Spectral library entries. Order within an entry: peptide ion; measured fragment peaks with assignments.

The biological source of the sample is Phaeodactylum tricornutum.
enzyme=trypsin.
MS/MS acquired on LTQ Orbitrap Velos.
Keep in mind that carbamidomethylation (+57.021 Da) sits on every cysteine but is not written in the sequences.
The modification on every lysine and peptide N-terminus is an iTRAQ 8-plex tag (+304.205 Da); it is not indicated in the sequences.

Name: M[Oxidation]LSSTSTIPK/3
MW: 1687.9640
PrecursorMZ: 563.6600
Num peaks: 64
110.071 55
129.102 12
139.087 11
143.102 11
145.109 33
147.110 35
149.116 19
153.108 22
157.097 32
158.081 26
159.104 28
160.088 10
161.110 32
162.094 16
163.097 19
171.077 11
175.118 45
201.183 52
203.183 46
205.191 18
219.194 86
221.194 36
223.201 31
274.687 25 y(2)++
276.166 15
305.208 42 tag ion
323.219 35
326.683 13
369.256 19
376.247 51
392.240 12
411.720 12
420.237 15
423.196 22
433.267 44
450.876 11
451.314 100 y(1)+
452.244 17 b(1)+
456.877 17
504.301 13
520.302 13
522.349 17
541.650 16
548.366 99 y(2)+
554.309 19 y(8)-NH3++
557.321 11
586.383 33
604.365 13
618.331 10
637.382 13
652.355 15 b(3)+
691.382 44
691.476 14
698.374 15
734.387 18
761.425 11
762.429 14
770.433 28
784.450 15
821.435 14
992.492 10
1010.504 31 b(7)-H2O+
1028.524 15 b(7)+
1381.755 10
Probability correct: 0.98

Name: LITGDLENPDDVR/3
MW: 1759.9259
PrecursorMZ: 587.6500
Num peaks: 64
102.055 16 immonium E
136.075 8
143.118 10
159.104 7
161.110 10
171.113 6
175.119 16 y(1)+
186.123 7
214.118 16
243.134 8 internal-LE
274.104 18 internal-TGD
274.187 24 y(2)+
301.151 32 y(5)++
304.163 7
305.209 9 tag ion
316.717 8
331.187 10
335.184 7
341.146 15 internal-ENP
358.172 13 y(6)++
387.188 7 internal-ITGD
402.741 13
416.223 7
417.251 7
418.294 39 b(1)+
451.313 26
459.285 8
471.738 18
480.742 33
504.239 6 y(4)+
513.227 7
521.271 12
527.342 7
530.277 95
531.377 52 b(2)+
552.360 6
556.797 9
564.320 5
564.392 7
565.795 61
578.289 16
578.786 28
581.640 8 prec-H2O+++
581.973 15 prec-NH3+++
601.293 90 y(5)+
632.425 14 b(3)+
661.365 36
691.388 6
714.850 6
715.337 78 y(6)+
726.303 8
803.477 14
804.473 93 b(5)+
844.378 42 y(7)+
855.350 11
917.558 37 b(6)+
942.465 8
957.473 7 y(8)+
960.478 100
1046.601 30 b(7)+
1059.543 12
1129.501 7 y(10)+
1160.633 12 b(8)+
1230.553 7 y(11)+
Probability correct: 0.99

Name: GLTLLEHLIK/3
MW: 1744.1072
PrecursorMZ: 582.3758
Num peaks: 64
102.055 9 immonium E
110.071 100 immonium H
143.102 4
143.108 4
145.108 8
147.108 5
157.097 30
158.081 6
161.110 4
163.111 4
201.184 20
203.184 7
219.194 21
221.103 4
221.194 7
223.155 8 internal-HL-CO
251.150 11 internal-HL
257.094 4
259.093 20
267.109 10 internal-EH
279.681 4
305.211 11 tag ion
308.148 13
336.221 9
362.229 6 b(1)+
380.190 5 internal-LEH
390.153 21
394.309 5
401.770 9
407.775 31 y(4)++
413.323 5
418.297 5
450.315 4
451.316 64 y(1)+
472.299 5 y(5)++
475.315 10 b(2)+
479.369 4
482.239 7
520.823 13
534.318 4
534.820 73 b(7)++
558.353 10 b(3)-H2O+
563.399 5
564.401 87 y(2)+
576.364 30 b(3)+
576.706 6 prec-NH3+++
591.363 27 b(8)++
627.400 4
647.906 6 b(9)++
661.446 4
671.433 6 b(4)-H2O+
677.484 49 y(3)+
689.448 45 b(4)+
720.956 17
792.997 4
801.513 6
802.530 30 b(5)+
803.006 4
814.544 18 y(4)+
903.584 4 a(6)+
930.572 6
931.573 88 b(6)+
943.587 10 y(5)+
1068.640 4 b(7)+
Probability correct: 0.99